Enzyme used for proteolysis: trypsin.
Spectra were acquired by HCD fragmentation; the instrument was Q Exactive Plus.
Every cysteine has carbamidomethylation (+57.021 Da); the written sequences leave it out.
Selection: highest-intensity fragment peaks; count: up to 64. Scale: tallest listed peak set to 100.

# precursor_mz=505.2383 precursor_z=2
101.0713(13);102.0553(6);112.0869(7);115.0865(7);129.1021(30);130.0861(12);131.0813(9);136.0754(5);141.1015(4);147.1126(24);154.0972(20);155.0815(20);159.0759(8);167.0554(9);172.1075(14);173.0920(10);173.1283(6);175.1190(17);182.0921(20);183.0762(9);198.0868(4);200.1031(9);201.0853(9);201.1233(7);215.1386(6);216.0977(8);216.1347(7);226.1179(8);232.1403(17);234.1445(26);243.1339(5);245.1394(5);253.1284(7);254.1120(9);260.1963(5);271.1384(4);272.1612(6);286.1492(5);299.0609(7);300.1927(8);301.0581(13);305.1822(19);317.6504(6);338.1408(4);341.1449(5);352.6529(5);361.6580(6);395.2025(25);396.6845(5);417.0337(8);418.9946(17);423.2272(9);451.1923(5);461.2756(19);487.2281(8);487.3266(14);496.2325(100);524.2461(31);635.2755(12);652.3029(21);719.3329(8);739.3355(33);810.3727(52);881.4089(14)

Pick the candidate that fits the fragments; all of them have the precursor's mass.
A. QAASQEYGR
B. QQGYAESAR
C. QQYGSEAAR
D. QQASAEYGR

Which one? A, QAASQEYGR.

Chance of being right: 0.99
Peak labels: y1 at 175.1190 | y2 at 232.1403 | y3 at 395.2025 | y4 at 524.2461 | y5 at 652.3029 | y6 at 739.3355 | y7 at 810.3727 | y8 at 881.4089 | b2 at 200.1031 | b3 at 271.1384 | y5-NH3 at 635.2755 | y5-H2O++ at 317.6504 | y6-NH3++ at 361.6580 | y7-H2O++ at 396.6845 | b2-H2O at 182.0921 | b2-NH3 at 183.0762 | b3-H2O at 253.1284 | b3-NH3 at 254.1120 | b4-NH3 at 341.1449 | a1 at 101.0713 | a2 at 172.1075 | precursor-H2O++ at 496.2325 | internal AS-CO at 131.0813 | internal AS at 159.0759 | internal SQ-H2O at 198.0868 | internal SQ at 216.0977 | imm(E) at 102.0553 | imm(R-NH3) at 112.0869 | imm(Y) at 136.0754